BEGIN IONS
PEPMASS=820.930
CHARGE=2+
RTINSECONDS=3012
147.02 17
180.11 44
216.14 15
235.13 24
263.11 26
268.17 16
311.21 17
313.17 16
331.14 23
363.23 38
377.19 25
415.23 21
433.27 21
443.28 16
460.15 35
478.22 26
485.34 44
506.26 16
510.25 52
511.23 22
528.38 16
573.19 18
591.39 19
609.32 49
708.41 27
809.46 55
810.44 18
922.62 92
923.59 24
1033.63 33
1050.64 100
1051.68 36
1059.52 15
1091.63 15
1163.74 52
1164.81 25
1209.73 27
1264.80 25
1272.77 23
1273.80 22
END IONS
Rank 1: FDNTLQLTVVFSEK
Confidence: near certain
Other candidates: -
Modified residues: none; Formula: C75H117N17O24; Theoretical neutral mass: 1639.8457 Da; Bonds covered: 11 of 13; Protein match: SLH domain-containing protein (Ccel_3398, B8I1Q1); Species: Ruminiclostridium cellulolyticum; Precursor neutral mass: 1639.845 Da
Fragment ions: 147.02: y1, 363.23: y3, 510.25: y4, 609.32: y5, 708.41: y6, 809.46: y7, 922.62: y8, 1050.64: y9, 1163.74: y10, 1264.80: y11, 263.11: b2, 377.19: b3, 478.22: b4, 1033.63: y9-NH3, 460.15: b4-H2O, 235.13: a2, 591.39: b5 or y5-H2O, 511.23: y4 M+1, 810.44: y7 M+1, 923.59: y8 M+1, 1051.68: y9 M+1, 1164.81: y10 M+1

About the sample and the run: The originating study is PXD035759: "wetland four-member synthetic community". The sample: organism: Ruminiclostridium cellulolyticum + Desulfovibrio vulgaris + Methanospirillum hungatei + Methanosaeta concilii; strain: H10 + Hildenborough + JF-1 + GP6; material: cells (quad-culture cell pellet); medium: modified VM medium with 10 g/L cellulose. enzyme=trypsin. MS/MS on LTQ Orbitrap Elite, fragmentation by HCD. Fragment tolerance: 0.5 m/z.